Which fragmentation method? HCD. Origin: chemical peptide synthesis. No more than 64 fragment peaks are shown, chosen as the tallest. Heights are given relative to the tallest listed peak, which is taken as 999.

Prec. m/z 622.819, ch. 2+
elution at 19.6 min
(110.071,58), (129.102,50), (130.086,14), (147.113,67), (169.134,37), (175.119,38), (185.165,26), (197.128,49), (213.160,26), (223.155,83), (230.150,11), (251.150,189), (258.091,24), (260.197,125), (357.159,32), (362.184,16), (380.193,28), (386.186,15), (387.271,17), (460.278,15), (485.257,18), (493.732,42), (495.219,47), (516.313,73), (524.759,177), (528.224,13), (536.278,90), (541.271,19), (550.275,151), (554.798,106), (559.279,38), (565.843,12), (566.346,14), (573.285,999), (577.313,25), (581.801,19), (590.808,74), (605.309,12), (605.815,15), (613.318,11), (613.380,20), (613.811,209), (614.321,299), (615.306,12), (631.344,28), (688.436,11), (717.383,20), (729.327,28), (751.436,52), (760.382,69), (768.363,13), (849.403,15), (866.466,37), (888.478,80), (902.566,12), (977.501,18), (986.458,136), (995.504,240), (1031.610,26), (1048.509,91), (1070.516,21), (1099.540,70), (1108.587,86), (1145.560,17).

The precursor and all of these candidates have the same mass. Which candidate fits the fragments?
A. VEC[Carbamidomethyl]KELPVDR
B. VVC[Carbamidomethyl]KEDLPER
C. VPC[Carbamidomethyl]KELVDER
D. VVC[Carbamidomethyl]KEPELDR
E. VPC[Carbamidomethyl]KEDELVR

(E)

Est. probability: 0.99
Fragment matches: 169.134 a2+; 175.119 y1+; 185.165 int. LV-CO; 197.128 b2+; 213.160 int. LV; 258.091 int. PC[Carbamidomethyl]; 357.159 b3+; 386.186 int. PC[Carbamidomethyl]K; 387.271 y3+; 485.257 b4+; 516.313 y4+; 524.759 y8++; 573.285 y9++; 613.811 prec-H2O++; 631.344 y5+; 729.327 b6+; 760.382 y6+; 888.478 y7+; 1048.509 y8+; 1070.516 b9+; 1145.560 y9+